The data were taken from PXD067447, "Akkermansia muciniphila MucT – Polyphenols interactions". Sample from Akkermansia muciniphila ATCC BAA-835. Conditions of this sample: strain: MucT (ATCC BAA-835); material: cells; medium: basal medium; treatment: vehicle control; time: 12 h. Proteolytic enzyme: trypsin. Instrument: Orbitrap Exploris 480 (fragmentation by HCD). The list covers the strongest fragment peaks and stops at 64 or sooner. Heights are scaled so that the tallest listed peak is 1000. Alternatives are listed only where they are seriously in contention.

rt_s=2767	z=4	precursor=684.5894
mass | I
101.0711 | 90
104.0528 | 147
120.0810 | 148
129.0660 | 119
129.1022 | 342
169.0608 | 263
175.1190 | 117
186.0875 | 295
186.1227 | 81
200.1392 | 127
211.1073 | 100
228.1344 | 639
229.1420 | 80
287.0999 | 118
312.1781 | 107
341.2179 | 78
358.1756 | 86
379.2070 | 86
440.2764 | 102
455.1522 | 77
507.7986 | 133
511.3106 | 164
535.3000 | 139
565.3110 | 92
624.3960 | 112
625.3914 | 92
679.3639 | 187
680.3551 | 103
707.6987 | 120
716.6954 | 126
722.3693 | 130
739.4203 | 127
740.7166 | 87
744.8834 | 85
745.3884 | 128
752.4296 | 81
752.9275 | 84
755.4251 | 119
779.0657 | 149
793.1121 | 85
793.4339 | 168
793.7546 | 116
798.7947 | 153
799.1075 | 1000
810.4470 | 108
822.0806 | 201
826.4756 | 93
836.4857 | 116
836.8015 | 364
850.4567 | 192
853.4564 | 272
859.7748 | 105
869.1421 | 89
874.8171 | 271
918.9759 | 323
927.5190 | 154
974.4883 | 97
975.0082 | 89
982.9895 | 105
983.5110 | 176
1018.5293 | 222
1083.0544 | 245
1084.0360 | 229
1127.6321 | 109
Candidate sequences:
* GQGDNVEAQMSDFTKSLTAMLAKHR (99%)
Theoretical neutral mass: 2734.3167 Da
Backbone bonds with an ion: 15 of 24
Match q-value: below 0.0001
Source protein: beta-N-acetylhexosaminidase (Amuc_1032, B2UQX3)
Position in protein: 299-323
Organism: Akkermansia muciniphila
Precursor neutral mass: 2734.328 Da
Order taken from the database: G1-Q2, G3-V6, A8-Q9, S11-D12, F13-K15, S16-L17
Marked peaks:
m/z 101.0711: Q immonium
m/z 104.0528: M immonium
m/z 120.0810: F immonium
m/z 169.0608: b2-NH3
m/z 175.1190: y1
m/z 186.0875: b2
m/z 287.0999: int GDN
m/z 312.1781: y2
m/z 440.2764: y3
m/z 455.1522: b5-NH3
m/z 511.3106: y4
m/z 624.3960: y5
m/z 679.3639: y18^3
m/z 722.3693: y19^3
m/z 752.4296: y13^2
m/z 752.9275: y13^2+i
m/z 755.4251: y6
m/z 826.4756: y7
m/z 853.4564: y15^2
m/z 918.9759: y16^2
m/z 927.5190: y8
m/z 974.4883: y17-NH3^2
m/z 1018.5293: y18^2
m/z 1083.0544: y19^2
m/z 1127.6321: y10